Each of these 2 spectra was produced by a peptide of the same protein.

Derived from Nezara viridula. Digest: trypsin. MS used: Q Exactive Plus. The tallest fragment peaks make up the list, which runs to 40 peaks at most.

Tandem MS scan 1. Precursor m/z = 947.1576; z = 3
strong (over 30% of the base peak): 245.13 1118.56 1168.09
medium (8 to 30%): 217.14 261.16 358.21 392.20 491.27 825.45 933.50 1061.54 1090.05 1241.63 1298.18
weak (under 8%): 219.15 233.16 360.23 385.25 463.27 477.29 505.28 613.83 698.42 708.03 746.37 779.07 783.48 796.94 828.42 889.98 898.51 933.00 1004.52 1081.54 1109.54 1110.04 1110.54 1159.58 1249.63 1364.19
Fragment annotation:
ion	m/z
y(3) +PIR	385.25
y(6) +LRE	783.48
y(7) +D	898.51
y(10)^2+ +VND	613.83
y(14)^2+	796.94
y(15)^2+ +G	825.45
y(17)^2+ +SQ	933.00
y(19)^2+ +PC[Carbamidomethyl]	1061.54
y(20)^2+ +G	1090.05
y(21)^2+ +G	1118.56
y(22)^2+ +V	1168.09
y(23)^2+ +F	1241.63
y(24)^2+ +L	1298.18
b(2) +IM	245.13
b(3) +L	358.21
b(4) +F	505.28
y(9)-NH3	1110.54
y(20)-NH3^2+	1081.54
y(21)-H2O^2+	1109.54
y(21)-NH3^2+	1110.04
y(22)-NH3^2+	1159.58
a(2)	217.14
a(4)	477.29
internal-LF-CO	233.16
internal-LF	261.16
internal-LFV	360.23
internal-MLF	392.20
internal-MLFV	491.27
y(17)^2+ iso1	933.50
Candidate sequences:
- IMLFVGGPC[Carbamidomethyl]SQGPGLVVNDDLREPIR 0.99

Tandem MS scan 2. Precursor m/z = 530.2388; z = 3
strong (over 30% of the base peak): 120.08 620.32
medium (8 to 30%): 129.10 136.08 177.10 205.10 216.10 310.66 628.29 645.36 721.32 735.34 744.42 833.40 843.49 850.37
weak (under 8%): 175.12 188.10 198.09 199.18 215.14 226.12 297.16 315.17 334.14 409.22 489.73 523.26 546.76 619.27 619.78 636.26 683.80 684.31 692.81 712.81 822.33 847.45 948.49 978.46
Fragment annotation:
ion	m/z
y(1) +R	175.12
y(3) +SF	409.22
y(4) +N	523.26
y(5) +P	620.32
y(5)^2+	310.66
y(6) +D	735.34
y(7) +D	850.37
y(8) +K	978.46
y(8)^2+	489.73
y(9)^2+ +N	546.76
y(10)^2+ +Y	628.29
y(11)^2+ +E	692.81
y(12)^2+ +G	721.32
b(2) +FG	205.10
b(3) +E	334.14
y(10)-NH3^2+	619.78
y(11)-H2O^2+	683.80
y(12)-NH3^2+	712.81
a(2)	177.10
F immonium	120.08
Y immonium	136.08
y(11)-H2O^2+ iso1	684.31
Candidate sequences:
- FGEYNKDDPNSFR 0.99
Likely co-fragmented peptide: NTVVGQLEAK (2+, m/z 529.80): b(2) 216.10, b(3) 315.17, y(6) 645.36, y(7) 744.42, y(8) 843.49

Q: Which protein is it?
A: Protein transport protein SEC23 (NEZAVI_LOCUS3191, A0A9P0E633).

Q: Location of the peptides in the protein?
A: IMLFVGGPCSQGPGLVVNDDLREPIR (291-316), FGEYNKDDPNSFR (562-574).

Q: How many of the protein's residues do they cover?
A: Residue count: 39 covered of 770 total (5%).